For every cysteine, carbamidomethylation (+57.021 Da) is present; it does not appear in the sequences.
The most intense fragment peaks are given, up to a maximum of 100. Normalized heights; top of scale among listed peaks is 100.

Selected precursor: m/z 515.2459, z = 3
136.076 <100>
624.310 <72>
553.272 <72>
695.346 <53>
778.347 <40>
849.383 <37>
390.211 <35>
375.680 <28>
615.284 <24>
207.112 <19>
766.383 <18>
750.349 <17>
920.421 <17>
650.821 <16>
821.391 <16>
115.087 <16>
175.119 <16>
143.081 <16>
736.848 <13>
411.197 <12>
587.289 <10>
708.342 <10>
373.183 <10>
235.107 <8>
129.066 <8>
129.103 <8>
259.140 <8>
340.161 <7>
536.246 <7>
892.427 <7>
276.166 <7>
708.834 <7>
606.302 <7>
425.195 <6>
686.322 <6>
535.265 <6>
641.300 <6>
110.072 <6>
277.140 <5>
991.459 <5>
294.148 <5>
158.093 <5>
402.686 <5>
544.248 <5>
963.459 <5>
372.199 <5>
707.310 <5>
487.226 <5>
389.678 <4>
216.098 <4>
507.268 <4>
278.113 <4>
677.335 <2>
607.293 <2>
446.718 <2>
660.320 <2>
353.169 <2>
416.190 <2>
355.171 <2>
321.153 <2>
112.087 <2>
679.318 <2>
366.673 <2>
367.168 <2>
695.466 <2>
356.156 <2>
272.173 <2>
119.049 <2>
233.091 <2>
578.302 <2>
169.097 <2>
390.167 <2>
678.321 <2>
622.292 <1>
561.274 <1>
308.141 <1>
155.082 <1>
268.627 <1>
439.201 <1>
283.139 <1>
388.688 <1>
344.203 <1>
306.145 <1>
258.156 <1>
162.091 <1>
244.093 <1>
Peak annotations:
* 175.12 = y1
* 276.17 = y2
* 390.21 = y3
* 553.27 = y4
* 277.14 = y4++
* 624.31 = y5
* 695.35 = y6
* 766.38 = y7
* 650.82 = y12++
* 708.34 = y13++
* 736.85 = y14++
* 129.07 = b2
* 244.09 = b3
* 487.23 = b5
* 544.25 = b6
* 615.28 = b7
* 778.35 = b8
* 389.68 = b8++
* 849.38 = b9
* 425.20 = b9++
* 920.42 = b10
* 991.46 = b11
* 158.09 = y1-NH3
* 258.16 = y2-H2O
* 259.14 = y2-NH3
* 372.20 = y3-H2O
* 373.18 = y3-NH3
* 535.27 = y4-H2O
* 536.25 = y4-NH3
* 268.63 = y4-NH3++
* 606.30 = y5-H2O
* 677.34 = y6-H2O
* 678.32 = y6-NH3
* 416.19 = b9-H2O++
* 216.10 = a3
* 587.29 = a7
* 750.35 = a8
* 821.39 = a9
* 892.43 = a10
* 963.46 = a11
* 115.09 = internal-AA-CO
* 143.08 = internal-AA
* 207.11 = internal-AY-CO
* 235.11 = internal-AY
* 278.11 = internal-YN
* 306.15 = internal-AYA
* 112.09 = imm R-NH3
* 136.08 = imm Y
Top candidate: AGDSRGAYAAAYNTR (very high)
PTMs: none; Precursor error: -1.1 ppm; Bond coverage: 13 of 14; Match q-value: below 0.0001; Protein match: Soluble lytic murein transglycosylase SdpA (sdpA, A0A0H3C7P1); Residues: 317-331; Organism: Caulobacter vibrioides; Measured neutral mass: 1542.716 Da

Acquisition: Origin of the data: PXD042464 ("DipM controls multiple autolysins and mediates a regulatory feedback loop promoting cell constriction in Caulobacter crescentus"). The sample under study is from Caulobacter vibrioides. Experimental condition: strain: NA1000 derivative; material: cells; extract: anti-FLAG co-immunoprecipitation after formaldehyde crosslinking. Proteolysis was carried out with trypsin. MS instrument: Q Exactive Plus | fragmentation: HCD.